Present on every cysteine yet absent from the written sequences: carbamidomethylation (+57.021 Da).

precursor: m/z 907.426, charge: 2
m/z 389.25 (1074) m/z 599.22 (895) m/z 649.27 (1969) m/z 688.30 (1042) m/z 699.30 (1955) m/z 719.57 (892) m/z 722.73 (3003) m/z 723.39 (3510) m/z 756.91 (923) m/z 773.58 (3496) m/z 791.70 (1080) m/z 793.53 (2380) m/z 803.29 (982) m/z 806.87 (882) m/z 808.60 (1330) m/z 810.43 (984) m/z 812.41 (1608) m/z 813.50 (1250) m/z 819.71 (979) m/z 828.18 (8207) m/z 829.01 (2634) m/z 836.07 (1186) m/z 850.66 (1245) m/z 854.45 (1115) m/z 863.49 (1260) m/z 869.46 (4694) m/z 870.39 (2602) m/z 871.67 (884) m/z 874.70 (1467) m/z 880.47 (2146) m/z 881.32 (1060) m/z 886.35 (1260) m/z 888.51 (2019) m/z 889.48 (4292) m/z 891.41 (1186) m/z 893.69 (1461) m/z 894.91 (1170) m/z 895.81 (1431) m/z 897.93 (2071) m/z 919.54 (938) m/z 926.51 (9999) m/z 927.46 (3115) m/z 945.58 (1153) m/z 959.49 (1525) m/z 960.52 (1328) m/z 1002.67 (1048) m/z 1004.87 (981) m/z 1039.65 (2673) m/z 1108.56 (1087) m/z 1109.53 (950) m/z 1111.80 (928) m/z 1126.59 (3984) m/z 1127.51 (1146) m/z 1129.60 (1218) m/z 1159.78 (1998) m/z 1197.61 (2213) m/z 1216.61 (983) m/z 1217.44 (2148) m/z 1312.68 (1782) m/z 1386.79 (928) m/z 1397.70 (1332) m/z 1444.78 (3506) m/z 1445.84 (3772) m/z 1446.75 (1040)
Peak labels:
- 599.22: b5-H2O+ or y11++
- 649.27: y5+
- 688.30: b6+
- 793.53: y14++
- 812.41: y6+
- 869.46: y7+
- 888.51: b8+
- 926.51: y8+
- 927.46: y8+ iso1
- 945.58: b9+
- 1039.65: y9+
- 1108.56: y10-H2O+
- 1126.59: y10+
- 1127.51: y10+ iso1
- 1197.61: y11+
- 1312.68: y12+
- 1397.70: b13+
Top hit: EVSWDASLGGYTMELR
Conf.: firm, 99%
Molecular formula: C79H120N20O27S
Calculated mass: 1812.8352 Da
Intensity explained: 34%
Backbone bonds with an ion: 10 of 15
Observed mass: 1812.837 Da
Order not shown by the fragments: E1-V2, S3-W4, T12-M13, E14-R16

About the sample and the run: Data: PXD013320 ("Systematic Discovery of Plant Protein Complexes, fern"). The material is from Ceratopteris richardii. Recorded for this sample: run type: fraction series; material: frond extract; extract: native extract, size exclusion chromatography. Digestion of the proteins employed trypsin. Recorded on Orbitrap Fusion. Expect fragment mass errors of up to 0.5 m/z.